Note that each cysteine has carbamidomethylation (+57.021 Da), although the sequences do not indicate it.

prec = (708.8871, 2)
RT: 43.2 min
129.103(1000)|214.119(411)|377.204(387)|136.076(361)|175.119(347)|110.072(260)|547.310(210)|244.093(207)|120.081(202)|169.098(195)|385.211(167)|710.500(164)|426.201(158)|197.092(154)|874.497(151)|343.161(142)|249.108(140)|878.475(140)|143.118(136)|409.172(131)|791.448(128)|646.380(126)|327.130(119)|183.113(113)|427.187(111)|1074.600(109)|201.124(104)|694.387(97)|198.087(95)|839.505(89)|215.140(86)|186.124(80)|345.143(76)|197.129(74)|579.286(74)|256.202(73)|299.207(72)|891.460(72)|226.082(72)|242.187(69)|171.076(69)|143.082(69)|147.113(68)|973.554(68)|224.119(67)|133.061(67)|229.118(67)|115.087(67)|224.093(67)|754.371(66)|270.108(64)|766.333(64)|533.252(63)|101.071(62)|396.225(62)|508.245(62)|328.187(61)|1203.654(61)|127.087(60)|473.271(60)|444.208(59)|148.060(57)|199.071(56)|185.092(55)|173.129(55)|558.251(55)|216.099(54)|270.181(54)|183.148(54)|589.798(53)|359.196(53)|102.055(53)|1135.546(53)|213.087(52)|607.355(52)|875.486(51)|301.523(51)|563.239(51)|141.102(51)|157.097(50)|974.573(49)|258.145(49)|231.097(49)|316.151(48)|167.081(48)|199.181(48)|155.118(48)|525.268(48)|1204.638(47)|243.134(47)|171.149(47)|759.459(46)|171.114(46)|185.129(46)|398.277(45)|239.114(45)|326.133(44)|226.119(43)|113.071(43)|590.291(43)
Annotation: 102.055 = immonium E, 148.060 = y1, 186.124 = a2, 197.092 = b2-NH3, 214.119 = b2, 231.097 = y2-H2O, 249.108 = y2, 270.181 = IVG internal, 299.207 = GIK internal, 316.151 = TVD internal, 326.133 = b3-NH3, 327.130 = NET-H2O internal, 328.187 = VDI internal, 343.161 = b3, 345.143 = NET internal, 359.196 = y3-H2O, 377.204 = y3, 385.211 = DIVG internal, 398.277 = VGIK internal, 426.201 = b4-H2O, 427.187 = b4-NH3, 444.208 = b4, 525.268 = b5-H2O, 547.310 = y5, 646.380 = y6, 754.371 = b7-NH3, 759.459 = y7, 874.497 = y8, 973.554 = y9, 1074.600 = y10, 1203.654 = y11
Sequence: VNETVDIVGIKTE
Estimated probability: 0.99
Also possible: none close
Mods: none | Explained intensity: 34% | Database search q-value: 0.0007 | From protein: Elongation factor Tu (tuf, A0ABY6ICY7) | Location: 241-253 | Protein's organism: Streptomyces peucetius | Specificity: one end was not made by the enzyme | Order not shown by the fragments: V1-N2, G9-I10

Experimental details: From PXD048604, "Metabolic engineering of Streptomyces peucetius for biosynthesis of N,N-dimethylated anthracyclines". Origin (species): Streptomyces peucetius subsp. caesius. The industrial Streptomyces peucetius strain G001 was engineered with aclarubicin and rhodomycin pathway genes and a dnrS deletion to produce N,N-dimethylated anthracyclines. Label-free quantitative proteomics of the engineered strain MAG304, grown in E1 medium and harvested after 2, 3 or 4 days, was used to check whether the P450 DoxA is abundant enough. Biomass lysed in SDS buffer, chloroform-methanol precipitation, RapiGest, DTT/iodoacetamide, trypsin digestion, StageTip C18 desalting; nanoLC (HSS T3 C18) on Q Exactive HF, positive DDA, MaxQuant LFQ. The digestion used trypsin. Mass spectrometer: Q Exactive HF. Fragmentation method: HCD.